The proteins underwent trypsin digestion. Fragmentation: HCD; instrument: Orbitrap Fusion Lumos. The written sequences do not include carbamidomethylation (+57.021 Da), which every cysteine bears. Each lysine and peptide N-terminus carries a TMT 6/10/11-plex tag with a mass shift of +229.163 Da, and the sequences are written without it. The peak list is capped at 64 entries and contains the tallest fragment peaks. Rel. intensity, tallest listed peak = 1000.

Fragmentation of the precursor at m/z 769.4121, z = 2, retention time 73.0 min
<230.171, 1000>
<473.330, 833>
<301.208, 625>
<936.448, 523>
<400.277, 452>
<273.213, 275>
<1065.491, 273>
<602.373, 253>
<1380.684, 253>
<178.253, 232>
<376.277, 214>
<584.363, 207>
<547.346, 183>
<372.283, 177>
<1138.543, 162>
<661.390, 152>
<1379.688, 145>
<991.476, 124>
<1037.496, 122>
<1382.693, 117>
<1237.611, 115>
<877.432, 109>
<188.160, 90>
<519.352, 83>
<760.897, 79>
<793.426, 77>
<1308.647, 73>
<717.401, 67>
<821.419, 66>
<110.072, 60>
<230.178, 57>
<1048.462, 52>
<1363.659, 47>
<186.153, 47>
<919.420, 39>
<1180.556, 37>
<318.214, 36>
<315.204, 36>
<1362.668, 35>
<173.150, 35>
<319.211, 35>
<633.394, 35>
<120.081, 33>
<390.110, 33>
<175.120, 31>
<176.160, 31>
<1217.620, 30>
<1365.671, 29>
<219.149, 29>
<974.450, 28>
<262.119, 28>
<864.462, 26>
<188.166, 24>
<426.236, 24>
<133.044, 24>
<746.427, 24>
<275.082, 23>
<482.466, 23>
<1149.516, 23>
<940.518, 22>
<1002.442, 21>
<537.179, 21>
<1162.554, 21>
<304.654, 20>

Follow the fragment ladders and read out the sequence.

Precursor at m/z 769.4121 and 2+, hence neutral mass 1536.810 Da.

y ions, from the C-terminus, starting at water plus a proton (19.018):
y1 376.277: +357.259 = K(+229.16)
y2 473.330: +97.053 = P
y3 602.373: +129.043 = E
y4 717.401: +115.028 = D
y5 877.432: +160.031 = C(+57.02)
y6 991.476: +114.044 = N
y7 1138.543: +147.067 = F
y8 1237.611: +99.068 = V
Intact peptide (MH+) less the final y ion: 300.21 = A with the terminal +229.16

The b-ion series, read from the N-terminus, with a start of 1.007 (one proton):
b1 301.208: +300.201 = A with the terminal +229.16
b2 400.277: +99.069 = V
b3 547.346: +147.069 = F
b4 661.390: +114.044 = N
b5 821.419: +160.029 = C(+57.02)
b6 936.448: +115.029 = D
b7 1065.491: +129.043 = E
b8 1162.554: +97.063 = P
Gap from the last b ion to MH+ - H2O: 357.25 = K(+229.16)

So the match is AVFNCDEPK, and its mass works out to 1536.801 Da.

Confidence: 0.99
Peaks accounted for:
- y1, 376.28
- y2, 473.33
- y3, 602.37
- y4, 717.40
- y5, 877.43
- y6, 991.48
- y7, 1138.54
- y8, 1237.61
- b1, 301.21
- b2, 400.28
- b3, 547.35
- b4, 661.39
- b5, 821.42
- b6, 936.45
- b7, 1065.49
- b8, 1162.55
- y3-H2O, 584.36
- y6-NH3, 974.45
- b6-NH3, 919.42
- b7-NH3, 1048.46
- a1, 273.21
- a2, 372.28
- a3, 519.35
- a4, 633.39
- a5, 793.43
- a7, 1037.50
- parent-NH3^2+, 760.90
- FN internal, 262.12
- NC internal, 275.08
- NCD internal, 390.11
- FNCD internal, 537.18
- immonium F, 120.08
- immonium C(cam), 133.04
- cleaved tag, 230.17